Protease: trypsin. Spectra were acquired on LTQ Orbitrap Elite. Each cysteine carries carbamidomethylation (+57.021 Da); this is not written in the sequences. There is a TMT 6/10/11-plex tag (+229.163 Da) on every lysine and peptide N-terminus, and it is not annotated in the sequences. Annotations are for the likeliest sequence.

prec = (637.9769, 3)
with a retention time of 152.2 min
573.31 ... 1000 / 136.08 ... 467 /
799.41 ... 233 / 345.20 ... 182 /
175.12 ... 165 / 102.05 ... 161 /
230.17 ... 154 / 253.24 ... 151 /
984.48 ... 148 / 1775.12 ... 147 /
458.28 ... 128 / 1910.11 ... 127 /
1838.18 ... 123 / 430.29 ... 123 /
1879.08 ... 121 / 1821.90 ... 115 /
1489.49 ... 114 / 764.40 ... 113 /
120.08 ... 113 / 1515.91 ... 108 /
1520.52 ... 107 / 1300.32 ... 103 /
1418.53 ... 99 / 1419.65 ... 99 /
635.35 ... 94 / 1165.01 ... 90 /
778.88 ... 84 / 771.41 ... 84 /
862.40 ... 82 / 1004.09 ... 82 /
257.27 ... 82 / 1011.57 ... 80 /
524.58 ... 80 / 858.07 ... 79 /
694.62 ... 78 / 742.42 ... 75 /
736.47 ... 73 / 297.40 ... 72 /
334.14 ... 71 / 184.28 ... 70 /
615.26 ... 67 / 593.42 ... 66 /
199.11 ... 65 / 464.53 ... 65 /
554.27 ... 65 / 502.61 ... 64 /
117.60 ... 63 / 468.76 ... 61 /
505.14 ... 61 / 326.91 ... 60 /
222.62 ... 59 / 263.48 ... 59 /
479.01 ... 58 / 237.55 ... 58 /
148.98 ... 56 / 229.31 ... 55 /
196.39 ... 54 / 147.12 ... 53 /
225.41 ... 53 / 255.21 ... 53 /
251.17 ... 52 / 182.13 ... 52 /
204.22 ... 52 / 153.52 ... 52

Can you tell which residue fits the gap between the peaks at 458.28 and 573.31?
The spacing of 115.03 matches aspartate (D), whose residue mass is 115.03.

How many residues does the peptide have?
The peptide is 14 residues long.

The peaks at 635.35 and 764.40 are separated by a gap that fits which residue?
Peak-to-peak difference 129.05; matches glutamate (E), residue mass 129.04.

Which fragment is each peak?
175.12 y1 +R, 635.35 y5, 764.40 y6 +E, 984.48 y8 +YG, 345.20 b1 +D, 458.28 b2 +L, 573.31 b3 +D, 799.41 b5 +PE, 430.29 a2, 771.41 a5, 334.14 int GEF, 102.05 E immonium, 120.08 F immonium, 136.08 Y immonium, 230.17 cleaved tag

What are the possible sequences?
DLDPEEYGEFLAER (0.99)

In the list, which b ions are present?
b1, b2, b3 and b5.

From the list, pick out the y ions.
y1, y5, y6 and y8.

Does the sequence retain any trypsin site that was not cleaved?
Count: 0.

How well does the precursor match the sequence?
The m/z calculates to 637.9773, so the error is -0.6 ppm.